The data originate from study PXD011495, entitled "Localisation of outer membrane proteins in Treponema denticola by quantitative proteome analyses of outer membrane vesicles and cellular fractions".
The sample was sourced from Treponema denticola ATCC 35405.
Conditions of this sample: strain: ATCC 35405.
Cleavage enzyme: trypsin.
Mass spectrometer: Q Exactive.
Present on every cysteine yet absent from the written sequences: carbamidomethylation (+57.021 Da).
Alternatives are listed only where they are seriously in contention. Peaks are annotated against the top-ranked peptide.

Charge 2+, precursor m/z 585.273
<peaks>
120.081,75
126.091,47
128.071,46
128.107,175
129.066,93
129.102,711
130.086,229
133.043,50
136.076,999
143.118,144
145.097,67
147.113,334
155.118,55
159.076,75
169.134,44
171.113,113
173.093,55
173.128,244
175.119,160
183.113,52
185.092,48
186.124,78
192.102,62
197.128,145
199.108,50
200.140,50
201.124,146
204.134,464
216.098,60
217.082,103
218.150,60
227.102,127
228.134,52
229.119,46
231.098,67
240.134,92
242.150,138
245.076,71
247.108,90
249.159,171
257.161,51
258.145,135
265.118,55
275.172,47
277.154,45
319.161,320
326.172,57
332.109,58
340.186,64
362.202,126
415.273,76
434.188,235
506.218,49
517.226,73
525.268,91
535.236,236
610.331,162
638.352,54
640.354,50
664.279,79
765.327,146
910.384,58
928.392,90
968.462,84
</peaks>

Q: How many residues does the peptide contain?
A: Length: 11 residues.

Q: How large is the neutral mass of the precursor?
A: Neutral mass = 2 × (m/z − 1.00728) = 1168.531 Da.

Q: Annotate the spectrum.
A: 129.066 = b2 | 129.102 = y1-H2O | 130.086 = y1-NH3 | 136.076 = Imm-Y | 143.118 = internal-GL-CO | 147.113 = y1 | 171.113 = internal-GL | 186.124 = y2-H2O | 204.134 = y2 | 217.082 = internal-TN(+0.98) | 231.098 = internal-TE | 242.150 = b3 | 247.108 = internal-YT-H2O | 249.159 = internal-LY-CO | 265.118 = internal-YT | 277.154 = internal-LY | 319.161 = y3 | 332.109 = internal-TN(+0.98)D | 434.188 = y4 | 517.226 = y5-H2O | 535.236 = y5 | 664.279 = y6 | 765.327 = y7 | 910.384 = y8-H2O | 928.392 = y8

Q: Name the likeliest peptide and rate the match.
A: AGLYTETN(+0.98)DGK 90%

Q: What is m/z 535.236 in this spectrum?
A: The peak at m/z 535.236 is assigned to y5, which represents the last 5 residues (TNDGK), charge 1+.

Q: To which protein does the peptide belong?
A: Lipoprotein (TDE_2390, Q73JM7), residues 66 to 76.

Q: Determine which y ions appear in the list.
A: y1, y2, y3, y4, y5, y6, y7 and y8.